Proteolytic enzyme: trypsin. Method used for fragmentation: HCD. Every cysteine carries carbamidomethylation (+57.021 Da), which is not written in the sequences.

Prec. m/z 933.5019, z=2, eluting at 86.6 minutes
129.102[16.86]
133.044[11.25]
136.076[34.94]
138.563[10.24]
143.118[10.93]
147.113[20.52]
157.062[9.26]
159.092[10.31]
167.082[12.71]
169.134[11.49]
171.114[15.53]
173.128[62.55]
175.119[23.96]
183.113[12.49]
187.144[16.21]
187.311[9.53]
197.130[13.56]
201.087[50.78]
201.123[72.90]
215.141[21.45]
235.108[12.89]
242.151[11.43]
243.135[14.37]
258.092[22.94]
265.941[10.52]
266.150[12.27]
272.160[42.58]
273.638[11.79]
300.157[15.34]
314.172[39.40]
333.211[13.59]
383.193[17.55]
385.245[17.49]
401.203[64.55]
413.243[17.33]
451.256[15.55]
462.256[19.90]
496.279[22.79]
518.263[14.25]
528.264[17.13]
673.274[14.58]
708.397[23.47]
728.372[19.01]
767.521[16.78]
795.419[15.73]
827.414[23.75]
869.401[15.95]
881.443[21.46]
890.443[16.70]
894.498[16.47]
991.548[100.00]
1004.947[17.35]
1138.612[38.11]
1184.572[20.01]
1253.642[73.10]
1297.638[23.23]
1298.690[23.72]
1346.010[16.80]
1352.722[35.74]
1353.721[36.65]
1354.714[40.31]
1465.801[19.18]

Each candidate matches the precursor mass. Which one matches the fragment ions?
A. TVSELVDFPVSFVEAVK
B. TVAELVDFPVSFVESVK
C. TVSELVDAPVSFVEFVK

Choice B, TVAELVDFPVSFVESVK. Matched b and y fragment ions: 2 for A, 16 for B and 2 for C.

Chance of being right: 0.99
Fragment ions: y(1)-H2O (129.102), VA-CO internal (143.118), y(1) (147.113), PV-CO internal (169.134), VA internal (171.114), a(2) (173.128), b(2)-H2O (183.113), PV internal (197.130), AE internal (201.087), b(2) (201.123), EL-CO internal (215.141), SF internal (235.108), EL internal (243.135), b(3) (272.160), VAE internal (300.157), AEL internal (314.172), y(3) (333.211), b(4)-H2O (383.193), b(4) (401.203), VAEL internal (413.243), y(4) (462.256), y(9)++ (496.279), y(6) (708.397), b(7) (728.372), y(7) (795.419), y(8) (894.498), y(9) (991.548), y(10) (1138.612), y(11) (1253.642), y(12) (1352.722), y(12) M+1 (1353.721), y(12) M+2 (1354.714), y(13) (1465.801)